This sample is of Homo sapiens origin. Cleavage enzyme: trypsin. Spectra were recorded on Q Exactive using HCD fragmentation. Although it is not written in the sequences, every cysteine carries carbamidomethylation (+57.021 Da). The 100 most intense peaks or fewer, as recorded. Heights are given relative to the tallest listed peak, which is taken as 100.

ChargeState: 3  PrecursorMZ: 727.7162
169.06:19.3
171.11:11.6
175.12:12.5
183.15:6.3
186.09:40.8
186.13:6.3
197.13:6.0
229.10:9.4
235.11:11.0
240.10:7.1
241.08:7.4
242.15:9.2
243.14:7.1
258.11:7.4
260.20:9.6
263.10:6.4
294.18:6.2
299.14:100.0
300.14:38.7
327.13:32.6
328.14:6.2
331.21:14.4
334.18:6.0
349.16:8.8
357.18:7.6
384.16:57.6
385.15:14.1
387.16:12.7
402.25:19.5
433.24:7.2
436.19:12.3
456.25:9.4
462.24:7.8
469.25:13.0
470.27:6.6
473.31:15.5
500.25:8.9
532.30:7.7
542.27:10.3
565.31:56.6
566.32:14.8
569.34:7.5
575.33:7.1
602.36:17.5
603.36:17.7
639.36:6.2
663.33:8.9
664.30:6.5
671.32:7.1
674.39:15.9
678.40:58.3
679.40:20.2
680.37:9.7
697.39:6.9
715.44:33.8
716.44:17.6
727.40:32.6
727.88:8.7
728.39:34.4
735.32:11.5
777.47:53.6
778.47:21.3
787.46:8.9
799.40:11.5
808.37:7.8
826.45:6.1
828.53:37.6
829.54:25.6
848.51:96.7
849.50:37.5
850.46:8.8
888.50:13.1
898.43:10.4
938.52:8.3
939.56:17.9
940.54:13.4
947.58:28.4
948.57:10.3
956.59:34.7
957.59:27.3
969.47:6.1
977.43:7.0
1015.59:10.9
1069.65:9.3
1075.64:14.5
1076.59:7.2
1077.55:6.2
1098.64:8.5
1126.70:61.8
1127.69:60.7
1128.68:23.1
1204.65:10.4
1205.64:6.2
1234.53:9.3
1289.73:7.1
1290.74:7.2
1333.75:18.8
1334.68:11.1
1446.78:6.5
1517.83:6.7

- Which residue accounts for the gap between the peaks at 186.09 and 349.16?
  Gap 163.07: tyrosine (Y), residue mass 163.06.

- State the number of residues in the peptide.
  Number of residues: 20.

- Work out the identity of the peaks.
  y8: 848.51
y6: 678.40
y5: 565.31
y7: 777.47
b2: 186.09
y9: 947.58
y7 13C: 778.47
y4: 402.25
b2-NH3: 169.06
y5 13C: 566.32
y10: 1075.64
y3: 331.21
y1: 175.12
b4: 436.19
b7: 735.32
b11: 1234.53
b3: 349.16
b9: 977.43
y14: 1517.83
y13: 1446.78

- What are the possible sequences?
  GQYSPMAIEEQVAVIYAGVR
Conf.: confident, 99%
Lower-ranked matches: none

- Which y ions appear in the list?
  y1, y3, y4, y5, y6, y7, y8, y9, y10, y13 and y14.

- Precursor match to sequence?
  The theoretical value, m/z 727.7051, yields a relative error of +15.2 ppm.